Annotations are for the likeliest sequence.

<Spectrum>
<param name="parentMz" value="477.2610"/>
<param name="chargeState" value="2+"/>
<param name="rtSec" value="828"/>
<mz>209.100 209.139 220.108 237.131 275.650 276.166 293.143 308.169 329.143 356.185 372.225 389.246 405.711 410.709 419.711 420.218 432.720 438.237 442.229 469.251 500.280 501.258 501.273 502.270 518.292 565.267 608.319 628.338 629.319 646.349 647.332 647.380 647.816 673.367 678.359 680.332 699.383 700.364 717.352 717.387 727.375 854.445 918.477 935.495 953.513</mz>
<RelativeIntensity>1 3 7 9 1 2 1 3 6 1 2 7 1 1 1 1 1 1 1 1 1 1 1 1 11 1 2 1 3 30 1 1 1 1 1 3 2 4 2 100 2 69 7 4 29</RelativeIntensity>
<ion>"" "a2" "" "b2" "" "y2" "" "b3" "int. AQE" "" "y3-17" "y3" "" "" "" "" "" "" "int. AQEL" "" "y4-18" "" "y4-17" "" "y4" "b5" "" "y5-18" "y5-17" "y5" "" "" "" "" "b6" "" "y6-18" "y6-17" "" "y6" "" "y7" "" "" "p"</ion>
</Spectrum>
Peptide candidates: {"VHAQELTR": 0.99}
Modifications: none
Chemical formula: C40H68N14O13
Theoretical neutral mass: 952.5090 Da
Error: -1.7 ppm
Matched intensity: 86%
From protein: AsnC-family transcriptional regulator (CCNA_03688, A0A0H3CFN2)
Residues: 126-133
Protein's organism: Caulobacter vibrioides
Measured neutral mass: 952.507 Da
Order not fixed by the main ion series: T7-R8

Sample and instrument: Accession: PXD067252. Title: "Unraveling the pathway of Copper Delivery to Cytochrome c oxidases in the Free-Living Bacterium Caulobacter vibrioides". The sample is from Caulobacter vibrioides NA1000. Recorded for this sample: strain: NA1000; material: whole cells. Digestion protease: trypsin. Spectra were acquired on timsTOF Pro.